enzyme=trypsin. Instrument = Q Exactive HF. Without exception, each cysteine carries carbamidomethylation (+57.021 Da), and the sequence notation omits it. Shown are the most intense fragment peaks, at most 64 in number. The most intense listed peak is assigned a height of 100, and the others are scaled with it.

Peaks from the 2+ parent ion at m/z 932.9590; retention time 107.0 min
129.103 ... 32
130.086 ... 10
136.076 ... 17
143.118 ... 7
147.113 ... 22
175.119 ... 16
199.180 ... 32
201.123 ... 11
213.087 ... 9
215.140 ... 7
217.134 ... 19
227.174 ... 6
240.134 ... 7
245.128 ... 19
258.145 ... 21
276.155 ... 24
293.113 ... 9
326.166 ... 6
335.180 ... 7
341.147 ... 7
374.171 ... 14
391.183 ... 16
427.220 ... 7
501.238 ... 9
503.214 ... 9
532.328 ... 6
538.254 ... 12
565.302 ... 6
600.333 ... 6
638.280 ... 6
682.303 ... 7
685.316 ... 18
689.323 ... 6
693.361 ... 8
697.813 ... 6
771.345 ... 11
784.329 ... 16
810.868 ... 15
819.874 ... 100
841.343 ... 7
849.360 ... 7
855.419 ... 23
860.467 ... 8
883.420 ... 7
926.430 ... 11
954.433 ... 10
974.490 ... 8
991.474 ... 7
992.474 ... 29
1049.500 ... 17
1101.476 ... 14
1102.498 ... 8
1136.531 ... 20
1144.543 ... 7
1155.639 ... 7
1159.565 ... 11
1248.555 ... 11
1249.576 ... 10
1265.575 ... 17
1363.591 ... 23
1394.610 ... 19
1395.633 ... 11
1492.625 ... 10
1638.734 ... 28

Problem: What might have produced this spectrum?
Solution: LIPFEESGHGLFFDEK [confident, 99%]

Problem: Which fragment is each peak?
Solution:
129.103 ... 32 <y1-H2O>
130.086 ... 10 <y1-NH3>
136.076 ... 17 <n/a>
143.118 ... 7 <n/a>
147.113 ... 22 <y1>
175.119 ... 16 <n/a>
199.180 ... 32 <a2>
201.123 ... 11 <n/a>
213.087 ... 9 <n/a>
215.140 ... 7 <n/a>
217.134 ... 19 <internal PF-CO>
227.174 ... 6 <b2>
240.134 ... 7 <n/a>
245.128 ... 19 <internal PF>
258.145 ... 21 <y2-H2O>
276.155 ... 24 <y2>
293.113 ... 9 <n/a>
326.166 ... 6 <n/a>
335.180 ... 7 <n/a>
341.147 ... 7 <n/a>
374.171 ... 14 <internal PFE>
391.183 ... 16 <y3>
427.220 ... 7 <n/a>
501.238 ... 9 <n/a>
503.214 ... 9 <internal PFEE>
532.328 ... 6 <n/a>
538.254 ... 12 <y4>
565.302 ... 6 <n/a>
600.333 ... 6 <b5>
638.280 ... 6 <n/a>
682.303 ... 7 <n/a>
685.316 ... 18 <y5>
689.323 ... 6 <n/a>
693.361 ... 8 <n/a>
697.813 ... 6 <y12²⁺>
771.345 ... 11 <y13²⁺>
784.329 ... 16 <n/a>
810.868 ... 15 <y14-H2O²⁺>
819.874 ... 100 <y14²⁺>
841.343 ... 7 <n/a>
849.360 ... 7 <n/a>
855.419 ... 23 <y7>
860.467 ... 8 <n/a>
883.420 ... 7 <n/a>
926.430 ... 11 <n/a>
954.433 ... 10 <n/a>
974.490 ... 8 <n/a>
991.474 ... 7 <n/a>
992.474 ... 29 <y8>
1049.500 ... 17 <y9>
1101.476 ... 14 <n/a>
1102.498 ... 8 <n/a>
1136.531 ... 20 <y10>
1144.543 ... 7 <n/a>
1155.639 ... 7 <n/a>
1159.565 ... 11 <n/a>
1248.555 ... 11 <y11-NH3>
1249.576 ... 10 <n/a>
1265.575 ... 17 <y11>
1363.591 ... 23 <n/a>
1394.610 ... 19 <y12>
1395.633 ... 11 <n/a>
1492.625 ... 10 <n/a>
1638.734 ... 28 <y14>

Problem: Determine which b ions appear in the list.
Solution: b2 and b5.

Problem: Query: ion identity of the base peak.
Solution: m/z 819.874 represents y14²⁺, namely the last 14 residues (PFEESGHGLFFDEK), charge 2+.

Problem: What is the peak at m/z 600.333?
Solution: The m/z 600.333 peak is b5, meaning the first 5 residues (LIPFE), charge 1+.